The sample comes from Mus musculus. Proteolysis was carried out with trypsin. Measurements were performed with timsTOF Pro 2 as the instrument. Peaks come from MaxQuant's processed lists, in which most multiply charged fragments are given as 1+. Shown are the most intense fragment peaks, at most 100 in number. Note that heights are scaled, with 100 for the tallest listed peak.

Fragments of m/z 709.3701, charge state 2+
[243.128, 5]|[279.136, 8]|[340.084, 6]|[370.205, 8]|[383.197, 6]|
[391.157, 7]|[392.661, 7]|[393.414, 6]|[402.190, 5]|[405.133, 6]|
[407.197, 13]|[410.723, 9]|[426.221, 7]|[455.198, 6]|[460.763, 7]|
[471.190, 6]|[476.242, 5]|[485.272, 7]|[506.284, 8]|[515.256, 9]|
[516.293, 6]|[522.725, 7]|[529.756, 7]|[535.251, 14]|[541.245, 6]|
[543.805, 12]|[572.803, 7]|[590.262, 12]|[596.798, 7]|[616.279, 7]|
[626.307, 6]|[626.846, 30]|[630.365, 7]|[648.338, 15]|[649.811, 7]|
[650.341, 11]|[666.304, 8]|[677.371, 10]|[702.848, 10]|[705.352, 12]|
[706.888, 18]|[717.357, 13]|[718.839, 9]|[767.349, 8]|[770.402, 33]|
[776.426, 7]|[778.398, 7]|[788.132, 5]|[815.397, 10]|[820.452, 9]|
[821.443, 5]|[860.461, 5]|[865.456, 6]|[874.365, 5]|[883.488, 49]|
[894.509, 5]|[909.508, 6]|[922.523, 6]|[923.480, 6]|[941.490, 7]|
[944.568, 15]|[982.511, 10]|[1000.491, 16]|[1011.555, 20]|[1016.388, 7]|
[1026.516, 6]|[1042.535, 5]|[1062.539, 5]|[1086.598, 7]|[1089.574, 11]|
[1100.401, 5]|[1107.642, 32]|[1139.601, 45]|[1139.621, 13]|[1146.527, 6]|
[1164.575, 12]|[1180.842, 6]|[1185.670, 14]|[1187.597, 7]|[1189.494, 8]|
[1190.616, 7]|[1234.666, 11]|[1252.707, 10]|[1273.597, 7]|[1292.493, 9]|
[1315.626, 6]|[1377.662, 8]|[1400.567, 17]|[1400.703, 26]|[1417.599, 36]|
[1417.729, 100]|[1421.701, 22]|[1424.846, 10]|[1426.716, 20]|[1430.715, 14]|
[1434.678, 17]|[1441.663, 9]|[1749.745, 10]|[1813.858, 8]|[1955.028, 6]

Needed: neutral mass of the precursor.
Taking the proton mass 1.00728 off the m/z and then multiplying by 2 gives 1416.726 Da.

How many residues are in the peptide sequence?
Residues: 12.

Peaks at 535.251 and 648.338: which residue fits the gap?
Gap 113.087: leucine or isoleucine (L/I), residue mass 113.084.

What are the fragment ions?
{"y2": 279.136, "y3": 407.197, "y4": 535.251, "y5": 648.338, "b4": 485.272, "b7": 770.402, "b8": 883.488, "b9": 1011.555, "b9++": 506.284, "b10": 1139.601, "b11": 1252.707, "b11++": 626.846, "b11-H2O": 1234.666, "precursor-CH4SO++": 677.371, "precursor": 1417.729}

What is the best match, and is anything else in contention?
  KQDIGDILQQIM[+15.9949], probability 99%

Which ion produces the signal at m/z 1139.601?
That's b10 at m/z 1139.601, in other words the first 10 residues (KQDIGDILQQ), charge 1+.

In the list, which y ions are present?
y2, y3, y4 and y5.

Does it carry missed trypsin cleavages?
1 in total, after K1.

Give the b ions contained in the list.
b4, b7, b8, b9, b10 and b11.